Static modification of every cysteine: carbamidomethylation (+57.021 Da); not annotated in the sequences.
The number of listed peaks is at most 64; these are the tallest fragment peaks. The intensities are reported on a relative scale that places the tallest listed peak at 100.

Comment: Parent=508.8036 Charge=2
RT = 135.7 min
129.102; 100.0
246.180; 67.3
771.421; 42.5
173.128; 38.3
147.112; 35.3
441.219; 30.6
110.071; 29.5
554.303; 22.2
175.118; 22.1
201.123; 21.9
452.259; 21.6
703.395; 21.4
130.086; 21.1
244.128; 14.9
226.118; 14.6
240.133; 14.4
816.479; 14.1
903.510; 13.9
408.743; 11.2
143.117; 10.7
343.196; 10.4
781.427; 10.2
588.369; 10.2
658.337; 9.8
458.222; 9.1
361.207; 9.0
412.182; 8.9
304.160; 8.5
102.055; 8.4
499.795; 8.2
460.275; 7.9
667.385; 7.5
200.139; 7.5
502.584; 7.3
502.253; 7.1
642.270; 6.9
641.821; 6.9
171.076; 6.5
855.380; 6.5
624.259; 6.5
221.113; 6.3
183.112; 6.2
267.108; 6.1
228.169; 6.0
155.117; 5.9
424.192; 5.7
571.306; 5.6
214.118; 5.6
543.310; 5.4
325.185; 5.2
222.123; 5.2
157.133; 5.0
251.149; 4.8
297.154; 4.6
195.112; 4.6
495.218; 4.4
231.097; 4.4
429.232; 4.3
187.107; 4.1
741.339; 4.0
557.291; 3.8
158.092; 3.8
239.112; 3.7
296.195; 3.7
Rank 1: LSIDKVDVK
Confidence in the match: 99%
Chemical formula: C45H81N11O15
Species: Brugia malayi
Peak labels:
129.102; 100.0 "y1-H2O"
246.180; 67.3 "y2"
771.421; 42.5 "b7"
173.128; 38.3 "a2"
147.112; 35.3 "y1"
441.219; 30.6 "?"
110.071; 29.5 "?"
554.303; 22.2 "?"
175.118; 22.1 "?"
201.123; 21.9 "b2"
452.259; 21.6 "y8++"
703.395; 21.4 "y6"
130.086; 21.1 "y1-NH3"
244.128; 14.9 "DK internal"
226.118; 14.6 "?"
240.133; 14.4 "?"
816.479; 14.1 "y7"
903.510; 13.9 "y8"
408.743; 11.2 "y7++"
143.117; 10.7 "?"
343.196; 10.4 "y3-H2O"
781.427; 10.2 "?"
588.369; 10.2 "y5"
658.337; 9.8 "?"
458.222; 9.1 "DKVD internal"
361.207; 9.0 "y3"
412.182; 8.9 "?"
304.160; 8.5 "?"
102.055; 8.4 "?"
499.795; 8.2 "precursor-H2O++"
460.275; 7.9 "y4"
667.385; 7.5 "?"
200.139; 7.5 "?"
502.584; 7.3 "?"
502.253; 7.1 "?"
642.270; 6.9 "?"
641.821; 6.9 "?"
171.076; 6.5 "?"
855.380; 6.5 "?"
624.259; 6.5 "?"
221.113; 6.3 "?"
183.112; 6.2 "b2-H2O"
267.108; 6.1 "?"
228.169; 6.0 "y2-H2O"
155.117; 5.9 "?"
424.192; 5.7 "?"
571.306; 5.6 "?"
214.118; 5.6 "?"
543.310; 5.4 "?"
325.185; 5.2 "?"
222.123; 5.2 "?"
157.133; 5.0 "?"
251.149; 4.8 "?"
297.154; 4.6 "?"
195.112; 4.6 "?"
495.218; 4.4 "?"
231.097; 4.4 "?"
429.232; 4.3 "b4"
187.107; 4.1 "?"
741.339; 4.0 "?"
557.291; 3.8 "?"
158.092; 3.8 "?"
239.112; 3.7 "?"
296.195; 3.7 "b3-H2O"

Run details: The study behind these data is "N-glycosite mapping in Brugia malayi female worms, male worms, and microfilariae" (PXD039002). The sample originates from Brugia malayi. Recorded for this sample: material: whole worms; time: adult male; treatment: PNGase F deglycosylation in 18O water; extract: total tryptic peptides (no enrichment). Digestion was done with trypsin. Acquisition was done on Q Exactive.